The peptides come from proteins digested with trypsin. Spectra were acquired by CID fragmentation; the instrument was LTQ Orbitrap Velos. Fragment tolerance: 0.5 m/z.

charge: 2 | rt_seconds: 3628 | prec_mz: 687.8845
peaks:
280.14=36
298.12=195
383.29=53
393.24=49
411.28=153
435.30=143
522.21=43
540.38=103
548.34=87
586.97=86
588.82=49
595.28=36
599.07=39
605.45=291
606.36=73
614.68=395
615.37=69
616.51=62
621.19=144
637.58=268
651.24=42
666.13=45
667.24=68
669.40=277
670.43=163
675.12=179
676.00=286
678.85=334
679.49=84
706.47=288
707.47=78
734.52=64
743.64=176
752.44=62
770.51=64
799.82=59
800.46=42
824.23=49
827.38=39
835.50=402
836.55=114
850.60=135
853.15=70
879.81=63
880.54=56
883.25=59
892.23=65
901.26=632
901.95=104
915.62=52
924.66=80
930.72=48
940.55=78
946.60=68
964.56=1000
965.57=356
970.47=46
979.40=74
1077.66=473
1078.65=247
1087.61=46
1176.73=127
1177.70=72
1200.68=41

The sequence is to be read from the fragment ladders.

The precursor's neutral mass is 1373.754 Da, given m/z 687.8845 and charge 2+.

y ions, from the C-terminus, starting at water plus a proton (19.018):
y? 435.30: +416.28 = unidentified residues
y? 548.34: +113.04 = L/I
y? 605.45: +57.11 = G
y? 706.47: +101.02 = T
y? 835.50: +129.03 = E
y? 964.56: +129.06 = E
y? 1077.66: +113.10 = L/I
y? 1176.73: +99.07 = V
The gap from the last y ion to the whole peptide (MH+) is 198.03, which corresponds to a mass that would fit P + T, or V + V

Series: b; read from: N-terminus; start: a proton (1.007):
b? 298.12: +297.11 = unidentified residues
b? 411.28: +113.16 = L/I
b? 540.38: +129.10 = E
b? 669.40: +129.02 = E
b? 770.51: +101.11 = T
b? 827.38: +56.87 = G
b? 940.55: +113.17 = L/I
b? 1087.61: +147.06 = F
b? 1200.68: +113.07 = L/I
What is left from the last b ion to MH+ less water: 156.07 = R

Partial sequence: (198.03 Da)VLEETGLFLR. I and L are not distinguished.

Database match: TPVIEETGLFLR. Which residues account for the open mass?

TP weighs 198.100, for the gap of 198.03.
Peptide mass: 1373.755 Da (calculated).

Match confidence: 99%
Assignments: b3-H2O at 280.14 | b3 at 298.12 | a4 at 383.29 | b4-H2O at 393.24 | b4 at 411.28 | y3 at 435.30 | b5 at 540.38 | y4 at 548.34 | y5 at 605.45 | y5 iso1 at 606.36 | y11++ at 637.58 | b6 at 669.40 | parent-H2O++ at 678.85 | y6 at 706.47 | y6 iso1 at 707.47 | b7-H2O at 752.44 | b7 at 770.51 | b8 at 827.38 | y7 at 835.50 | y7 iso1 at 836.55 | b9 at 940.55 | y8-H2O at 946.60 | y8 at 964.56 | y8 iso1 at 965.57 | y9 at 1077.66 | y9 iso1 at 1078.65 | b10 at 1087.61 | y10 at 1176.73 | y10 iso1 at 1177.70 | b11 at 1200.68